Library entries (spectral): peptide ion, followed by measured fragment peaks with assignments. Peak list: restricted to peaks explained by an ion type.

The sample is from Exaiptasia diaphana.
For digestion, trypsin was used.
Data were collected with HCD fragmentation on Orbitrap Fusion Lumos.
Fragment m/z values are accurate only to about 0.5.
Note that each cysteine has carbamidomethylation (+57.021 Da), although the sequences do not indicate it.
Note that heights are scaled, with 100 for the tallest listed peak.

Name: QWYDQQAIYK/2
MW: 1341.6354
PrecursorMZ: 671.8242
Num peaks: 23
129.08 54 y1-H2O
136.02 100 imm. Y
147.09 49 y1
159.07 66 imm. W
287.17 42 a2
297.24 21 b2-H2O
298.22 22 b2-NH3
310.18 62 y2
405.30 17 y3-H2O
423.41 28 y3
433.27 37 y7^2
494.37 14 y4
622.47 16 y5
663.03 75 parent-H2O^2
704.33 14 b5-NH3
750.48 30 y6
849.46 50 b6
865.46 36 y7
866.39 16 y7 isotope
902.44 36 b7-H2O
1015.51 27 b8-H2O
1028.58 34 y8
1029.55 24 y8 isotope
Est. probability: 99%